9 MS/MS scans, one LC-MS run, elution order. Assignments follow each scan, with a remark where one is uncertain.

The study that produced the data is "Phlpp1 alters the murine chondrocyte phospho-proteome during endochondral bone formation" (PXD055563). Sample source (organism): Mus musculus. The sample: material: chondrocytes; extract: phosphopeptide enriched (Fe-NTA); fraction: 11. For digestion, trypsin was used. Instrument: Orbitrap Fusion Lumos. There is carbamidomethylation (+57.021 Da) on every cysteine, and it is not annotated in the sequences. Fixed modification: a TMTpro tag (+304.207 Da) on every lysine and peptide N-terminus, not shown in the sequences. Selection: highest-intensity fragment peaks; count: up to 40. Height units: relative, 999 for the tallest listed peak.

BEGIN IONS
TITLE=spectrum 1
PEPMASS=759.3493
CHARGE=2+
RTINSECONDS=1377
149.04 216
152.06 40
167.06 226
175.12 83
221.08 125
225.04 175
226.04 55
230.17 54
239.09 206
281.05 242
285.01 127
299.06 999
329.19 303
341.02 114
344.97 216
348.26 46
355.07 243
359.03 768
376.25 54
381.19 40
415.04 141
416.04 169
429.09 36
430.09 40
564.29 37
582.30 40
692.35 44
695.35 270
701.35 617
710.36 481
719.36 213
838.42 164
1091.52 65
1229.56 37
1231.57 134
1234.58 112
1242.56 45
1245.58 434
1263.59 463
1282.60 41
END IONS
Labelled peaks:
175.12  y1
329.19  y3
376.25  b1
838.42  b6
582.30  y6-H3PO4
1091.52  b9-H3PO4
348.26  a1
710.36  p-H3PO4^2+
Best hit: ASSSSNPSS[+79.9663]PGR
Confidence: 0.60
Competing matches: ASSSSNPS[+79.9663]SPGR (prob. 0.10)
Positional isomers that this scan does not fully resolve.

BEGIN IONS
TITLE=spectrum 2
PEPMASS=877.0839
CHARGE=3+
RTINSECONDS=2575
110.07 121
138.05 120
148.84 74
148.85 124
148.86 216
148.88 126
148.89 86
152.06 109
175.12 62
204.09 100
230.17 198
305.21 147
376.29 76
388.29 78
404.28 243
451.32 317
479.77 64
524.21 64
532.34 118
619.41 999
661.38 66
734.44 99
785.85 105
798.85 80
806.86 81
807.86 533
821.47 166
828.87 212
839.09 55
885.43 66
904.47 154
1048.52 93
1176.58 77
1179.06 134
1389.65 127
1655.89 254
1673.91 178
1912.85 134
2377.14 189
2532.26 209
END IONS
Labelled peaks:
451.32  y1
619.41  y3
734.44  y4
821.47  y5
479.77  y6^2+
404.28  b1
532.34  b2
661.38  b3
904.47  b5
1048.52  b7
1176.58  b8
1389.65  b11-H3PO4
1912.85  b16-H3PO4
376.29  a1
524.21  internal PSHSD
110.07  immonium H
305.21  tag ion
Best hit: VQEQDSGQSGS[+79.9663]PSHSDPAK
Confidence: 0.70
Competing matches: VQEQDSGQS[+79.9663]GSPSHSDPAK (prob. 0.15); VQEQDSGQSGSPS[+79.9663]HSDPAK (prob. 0.10)
Positional isomers that this scan does not fully resolve.

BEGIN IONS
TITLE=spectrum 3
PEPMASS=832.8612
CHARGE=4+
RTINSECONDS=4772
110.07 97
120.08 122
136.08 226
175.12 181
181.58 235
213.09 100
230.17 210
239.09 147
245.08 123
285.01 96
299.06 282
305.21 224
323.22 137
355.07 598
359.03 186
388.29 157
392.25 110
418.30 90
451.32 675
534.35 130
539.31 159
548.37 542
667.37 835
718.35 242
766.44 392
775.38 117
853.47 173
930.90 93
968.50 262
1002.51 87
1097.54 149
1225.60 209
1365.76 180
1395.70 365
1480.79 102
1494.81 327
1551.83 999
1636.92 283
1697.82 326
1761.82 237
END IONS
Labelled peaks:
451.32  y1
392.25  b1
539.31  b2
667.37  b3
766.44  b4
853.47  b5
968.50  b6
1097.54  b7
1225.60  b8
534.35  y2-CH4SO
775.38  y11-H3PO4^2+
1761.82  y13-H3PO4
110.07  immonium H
120.08  immonium F
136.08  immonium Y
305.21  tag ion
Best hit: SFQVSDEQY[+79.9663]PDATDEDLTS[+79.9663]HM[+15.9949]K with an M+1 precursor
Confidence: 0.40
Competing matches: SFQVSDEQY[+79.9663]PDAT[+79.9663]DEDLTSHM[+15.9949]K with an M+1 precursor (prob. 0.25); SFQVSDEQY[+79.9663]PDATDEDLT[+79.9663]SHM[+15.9949]K with an M+1 precursor (prob. 0.20)
Positional isomers that this scan does not fully resolve.

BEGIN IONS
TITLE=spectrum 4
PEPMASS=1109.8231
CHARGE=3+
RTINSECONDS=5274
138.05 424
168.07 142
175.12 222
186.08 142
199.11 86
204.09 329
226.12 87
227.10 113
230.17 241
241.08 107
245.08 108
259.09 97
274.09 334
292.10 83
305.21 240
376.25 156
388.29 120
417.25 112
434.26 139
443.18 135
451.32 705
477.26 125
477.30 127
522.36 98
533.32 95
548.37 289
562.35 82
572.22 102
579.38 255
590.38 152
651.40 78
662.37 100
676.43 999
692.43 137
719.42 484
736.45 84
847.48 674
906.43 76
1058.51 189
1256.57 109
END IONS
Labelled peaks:
175.12  y1
417.25  y3
376.25  b1
477.30  b2
590.38  b3
719.42  b4
847.48  b5
1058.51  y9-H3PO4
305.21  tag ion
Best hit: ATLEQPET[+79.9663]DEVEQVSESNS[+79.9663]IEELER with an M+2 precursor
Confidence: 0.30
Competing matches: ATLEQPETDEVEQVS[+79.9663]ESNS[+79.9663]IEELER with an M+2 precursor (prob. 0.20); ATLEQPET[+79.9663]DEVEQVSES[+79.9663]NSIEELER with an M+2 precursor (prob. 0.20); ATLEQPETDEVEQVS[+79.9663]ES[+79.9663]NSIEELER with an M+2 precursor (prob. 0.10)
Positional isomers that this scan does not fully resolve.

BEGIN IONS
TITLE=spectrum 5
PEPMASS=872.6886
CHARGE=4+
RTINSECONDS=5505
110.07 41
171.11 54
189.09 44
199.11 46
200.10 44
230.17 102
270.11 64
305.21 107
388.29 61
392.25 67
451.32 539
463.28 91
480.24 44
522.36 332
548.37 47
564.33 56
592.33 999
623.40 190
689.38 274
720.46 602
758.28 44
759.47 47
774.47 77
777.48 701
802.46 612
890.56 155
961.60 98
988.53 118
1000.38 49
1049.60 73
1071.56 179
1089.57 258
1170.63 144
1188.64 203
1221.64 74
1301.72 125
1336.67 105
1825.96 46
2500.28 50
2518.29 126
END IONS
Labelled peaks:
451.32  y1
522.36  y2
623.40  y3
720.46  y4
777.48  y5
890.56  y6
961.60  y7
392.25  b1
463.28  b2
592.33  b3
689.38  b4
802.46  b5
988.53  b7
759.47  y5-H2O
1071.56  b8-H3PO4
1170.63  b9-H3PO4
564.33  a3
774.47  a5
171.11  internal LG
199.11  internal PT
200.10  internal AQ
305.21  tag ion
Best hit: SAEPLAN[+0.9840]T[+79.9663]VLASETEEEGNAQALGPTAK
Confidence: 0.90
Intensity explained: 78% | Order not shown by the fragments: A6-N7, T8-Q21

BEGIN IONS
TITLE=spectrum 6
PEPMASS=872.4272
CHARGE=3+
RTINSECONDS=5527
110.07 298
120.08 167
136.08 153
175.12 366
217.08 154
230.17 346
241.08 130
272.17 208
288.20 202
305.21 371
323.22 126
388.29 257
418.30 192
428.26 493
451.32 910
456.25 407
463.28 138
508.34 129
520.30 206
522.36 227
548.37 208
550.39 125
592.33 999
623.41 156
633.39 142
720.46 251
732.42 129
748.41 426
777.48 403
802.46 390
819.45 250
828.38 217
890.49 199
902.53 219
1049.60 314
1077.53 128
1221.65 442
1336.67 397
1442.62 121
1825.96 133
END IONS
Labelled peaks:
451.32  y1
508.34  y2
633.39  b4
748.41  b5
548.37  a3
136.08  immonium Y
305.21  tag ion
Best hit: VTAGDM[+15.9949]GSYTCVAEN[+0.9840]MVGK
Confidence: 0.55

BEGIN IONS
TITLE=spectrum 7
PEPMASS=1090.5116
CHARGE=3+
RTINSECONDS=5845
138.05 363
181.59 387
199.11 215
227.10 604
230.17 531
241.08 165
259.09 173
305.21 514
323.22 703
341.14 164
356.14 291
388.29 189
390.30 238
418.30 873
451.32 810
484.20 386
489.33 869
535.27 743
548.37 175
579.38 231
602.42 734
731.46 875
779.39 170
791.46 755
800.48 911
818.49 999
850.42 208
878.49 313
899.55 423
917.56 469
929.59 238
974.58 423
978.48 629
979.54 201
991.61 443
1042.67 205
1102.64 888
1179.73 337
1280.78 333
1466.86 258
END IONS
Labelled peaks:
451.32  y1
579.38  y2
791.46  y4
878.49  y5
979.54  y6
535.27  b2
779.39  b4
850.42  b5
978.48  b6
341.14  internal QPD
305.21  tag ion
Best hit: DDPFAQPDQSAPSSFDS[+79.9663]LTSPDQK with an M+1 precursor
Confidence: 0.30
Competing matches: DDPFAQPDQS[+79.9663]APSSFDSLTSPDQK with an M+1 precursor (prob. 0.25); DDPFAQPDQSAPSS[+79.9663]FDSLTSPDQK with an M+1 precursor (prob. 0.15); DDPFAQPDQSAPS[+79.9663]SFDSLTSPDQK with an M+1 precursor (prob. 0.15)
Positional isomers that this scan does not fully resolve.

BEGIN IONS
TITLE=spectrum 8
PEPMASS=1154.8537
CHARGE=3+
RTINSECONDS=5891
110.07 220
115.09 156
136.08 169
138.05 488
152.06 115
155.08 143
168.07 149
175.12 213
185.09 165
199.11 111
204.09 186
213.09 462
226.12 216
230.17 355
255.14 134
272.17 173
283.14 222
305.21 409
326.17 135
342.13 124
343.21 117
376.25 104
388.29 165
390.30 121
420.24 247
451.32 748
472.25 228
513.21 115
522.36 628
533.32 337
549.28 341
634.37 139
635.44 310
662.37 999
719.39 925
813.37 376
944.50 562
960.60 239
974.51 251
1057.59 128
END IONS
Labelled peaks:
175.12  y1
272.17  y2
343.21  y3
472.25  y4
813.37  y7
420.24  b1
549.28  b2
662.37  b3
719.39  b4
944.50  b6
1057.59  b7
255.14  y2-NH3
634.37  a3
155.08  internal GP
226.12  internal PQ
283.14  internal GPQ
305.21  tag ion
Best hit: DELGPQLLT[+79.9663]PGQM[+15.9949]GDSSESFSAPEDEAPR with an M+2 precursor
Confidence: 0.45
Competing matches: DELGPQLLT[+79.9663]P[+15.9949]GQMGDSSESFSAPEDEAPR with an M+2 precursor (prob. 0.30)
Positional isomers that this scan does not fully resolve.

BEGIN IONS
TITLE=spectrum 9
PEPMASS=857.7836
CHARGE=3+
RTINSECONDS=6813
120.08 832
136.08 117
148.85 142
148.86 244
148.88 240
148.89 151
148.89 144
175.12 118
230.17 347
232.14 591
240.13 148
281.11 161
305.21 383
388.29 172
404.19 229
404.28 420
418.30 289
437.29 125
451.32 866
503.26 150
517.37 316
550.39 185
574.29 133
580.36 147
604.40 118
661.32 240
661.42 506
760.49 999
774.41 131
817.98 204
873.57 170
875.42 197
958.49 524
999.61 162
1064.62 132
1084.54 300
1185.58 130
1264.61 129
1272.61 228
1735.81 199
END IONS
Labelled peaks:
175.12  y1
232.14  y2
404.19  y4
503.26  y5
574.29  y6
661.32  y7
774.41  y8
958.49  y10
418.30  b1
517.37  b2
604.40  b3
661.42  b4
760.49  b5
873.57  b6
1084.54  y12-H2O
1185.58  y13-H2O
1272.61  y14-H3PO4
999.61  b8-H2O
305.21  tag ion
Best hit: LVSGVLGSALS[+79.9663]TGSPSLSAVGN[+0.9840]GR
Confidence: 0.90
Intensity explained: 52% | Order not shown by the fragments: G7-S14, P15-S16, G21-N22